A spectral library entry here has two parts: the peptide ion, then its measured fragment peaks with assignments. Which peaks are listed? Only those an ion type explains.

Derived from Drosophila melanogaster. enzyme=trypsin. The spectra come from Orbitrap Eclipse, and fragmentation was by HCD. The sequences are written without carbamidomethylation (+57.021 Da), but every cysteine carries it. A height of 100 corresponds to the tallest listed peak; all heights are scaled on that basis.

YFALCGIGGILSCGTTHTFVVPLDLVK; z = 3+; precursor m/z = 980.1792
246.181,13[y_2]  274.122,9[internal LC]  283.144,59[a_2]  311.139,79[b_2]  326.171,34[internal PLD]  331.143,19[internal LCG]
345.158,10[internal ALC]  359.265,15[y_3]  382.176,100[b_3]  402.180,9[internal ALCG]  439.255,17[internal PLDL]  467.264,12[a_4]
474.292,11[y_4]  495.260,9[b_4]  538.323,12[internal PLDLV]  684.428,96[y_6]  783.497,24[y_7]  882.564,8[y_8]
887.462,15[y_16(2+)]  944.005,22[y_17(2+)]  1000.548,9[y_18(2+)]  1029.058,17[y_19(2+)]  1029.638,10[y_9]  1057.567,77[y_20(2+)]
1114.111,12[y_21(2+)]  1130.680,21[y_10]  1142.620,42[y_22(2+)]  1214.133,10[y_23-17(2+)]  1222.636,32[y_23(2+)]  1267.739,14[y_11]
1314.699,9[y_25(2+)]  1526.852,10[y_14]  1686.885,12[y_15]  1773.915,14[y_16]
Assignment confidence: near certain, 99%

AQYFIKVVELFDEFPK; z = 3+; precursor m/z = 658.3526
183.076,65[b_2-17]  200.103,87[b_2]  244.165,100[y_2]  391.235,31[y_3]  520.275,24[y_4]  635.302,35[y_5]
782.370,52[y_6]  887.473,25[y_14(2+)]  895.454,48[y_7]  1024.499,37[y_8]  1123.566,57[y_9]  1222.633,42[y_10]
1350.728,37[y_11]
Assignment confidence: near certain, 99%

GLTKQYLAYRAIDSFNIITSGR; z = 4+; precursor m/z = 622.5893
175.118,10[y_1]  230.149,8[internal TK]  319.172,14[y_3]  420.219,100[y_4]  533.303,89[y_5]  611.819,15[y_11(2+)]
646.387,13[y_6]  689.894,6[b_12(2+)]  691.374,8[b_6]  747.408,17[b_13(2+)]  760.429,9[y_7]  781.918,11[b_14-18(2+)]
790.924,29[b_14(2+)]  864.457,12[b_15(2+)]  921.478,43[b_16(2+)]  1222.631,17[y_11]
Assignment confidence: near certain, 99%